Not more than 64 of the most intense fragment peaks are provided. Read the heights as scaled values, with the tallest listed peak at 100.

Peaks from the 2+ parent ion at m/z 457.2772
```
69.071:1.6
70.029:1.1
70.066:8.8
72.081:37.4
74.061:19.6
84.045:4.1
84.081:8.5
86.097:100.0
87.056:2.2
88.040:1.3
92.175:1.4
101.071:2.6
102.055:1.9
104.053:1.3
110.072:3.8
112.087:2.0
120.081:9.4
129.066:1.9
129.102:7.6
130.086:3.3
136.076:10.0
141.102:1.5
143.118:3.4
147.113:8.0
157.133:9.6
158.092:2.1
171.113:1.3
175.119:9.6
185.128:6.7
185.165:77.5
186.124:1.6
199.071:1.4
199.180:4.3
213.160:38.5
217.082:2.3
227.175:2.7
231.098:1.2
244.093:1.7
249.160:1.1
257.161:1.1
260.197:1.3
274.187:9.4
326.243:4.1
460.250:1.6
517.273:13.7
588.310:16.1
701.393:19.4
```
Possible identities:
1. VILAGGEVR [99%]
PTMs: none
Theoretical neutral mass: 912.5393 Da
Matched intensity: 78%
Bond coverage: 6 of 8
Protein's organism: Aliivibrio salmonicida
Fragment assignments: V immonium = 72.081; E-H2O immonium = 84.045; L/I immonium = 86.097; internal AG-CO = 101.071; E immonium = 102.055; R-NH3 immonium = 112.087; internal AG = 129.066; internal LA-CO = 157.133; y1-NH3 = 158.092; y1 = 175.119; internal LA = 185.128; a2 = 185.165; internal IL-CO = 199.180; b2 = 213.160; internal IL = 227.175; internal GGE = 244.093; y2-NH3 = 257.161; y2 = 274.187; b3 = 326.243; y4 = 460.250; y5 = 517.273; y6 = 588.310; y7 = 701.393

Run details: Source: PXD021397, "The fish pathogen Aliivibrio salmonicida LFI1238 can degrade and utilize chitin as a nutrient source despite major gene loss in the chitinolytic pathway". Source organism: Aliivibrio salmonicida LFI1238. Recorded for this sample: strain: LFI1238; medium: minimal medium with 1% beta-chitin as sole carbon source; time: mid-exponential phase. Enzyme used for proteolysis: trypsin. Instrument = Q Exactive; fragmentation = HCD.